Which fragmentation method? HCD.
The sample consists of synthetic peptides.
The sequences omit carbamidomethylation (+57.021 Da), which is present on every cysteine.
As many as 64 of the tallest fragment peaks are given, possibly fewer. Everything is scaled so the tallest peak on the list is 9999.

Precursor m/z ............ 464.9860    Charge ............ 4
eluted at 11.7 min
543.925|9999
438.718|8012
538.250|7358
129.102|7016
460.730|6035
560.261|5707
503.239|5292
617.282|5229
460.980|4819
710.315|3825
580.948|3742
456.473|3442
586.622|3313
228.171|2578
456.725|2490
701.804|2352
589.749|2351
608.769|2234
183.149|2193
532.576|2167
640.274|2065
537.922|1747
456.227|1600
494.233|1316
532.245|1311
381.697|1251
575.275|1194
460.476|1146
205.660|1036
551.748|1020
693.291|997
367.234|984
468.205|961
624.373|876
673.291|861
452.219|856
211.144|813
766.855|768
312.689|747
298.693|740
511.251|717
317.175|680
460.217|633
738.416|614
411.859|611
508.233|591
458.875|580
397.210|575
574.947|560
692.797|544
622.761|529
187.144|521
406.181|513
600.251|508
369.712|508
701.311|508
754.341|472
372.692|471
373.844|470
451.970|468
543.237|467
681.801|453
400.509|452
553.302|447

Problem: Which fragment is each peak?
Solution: 317.175 (y5^2) | 381.697 (y6^2 +E) | 438.718 (y7^2 +N) | 503.239 (y8^2 +E) | 560.261 (y9^2 +N) | 373.844 (y9^3) | 617.282 (y10^2 +N) | 411.859 (y10^3) | 681.801 (y11^2 +E) | 710.315 (y12^2 +G) | 766.855 (y13^2 +I) | 543.925 (y14^3 +P) | 586.622 (y15^3 +K) | 228.171 (b2 +VK) | 624.373 (b6) | 312.689 (b6^2) | 738.416 (b7 +N) | 369.712 (b7^2) | 372.692 (y6-H2O^2) | 494.233 (y8-H2O^2) | 551.748 (y9-NH3^2) | 608.769 (y10-NH3^2) | 673.291 (y11-NH3^2) | 701.311 (y12-H2O^2) | 701.804 (y12-NH3^2) | 211.144 (b2-NH3) | 460.730 (prec-NH3^4) | 397.210 (internal PIGE) | 511.251 (internal PIGEN) | 460.980 (prec-NH3^4 iso1)

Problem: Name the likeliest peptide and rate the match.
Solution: VKPIGENNENEQSSRR [99%]

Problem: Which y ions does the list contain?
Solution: y5, y6, y7, y8, y9, y10, y11, y12, y13, y14 and y15.

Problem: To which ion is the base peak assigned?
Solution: The peak at m/z 543.925 is y14^3: the last 14 residues (PIGENNENEQSSRR), charge 3+.

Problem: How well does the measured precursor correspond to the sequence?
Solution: Compared with the calculated m/z (464.9857), the error amounts to +0.7 ppm.

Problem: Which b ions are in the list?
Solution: b2, b6 and b7.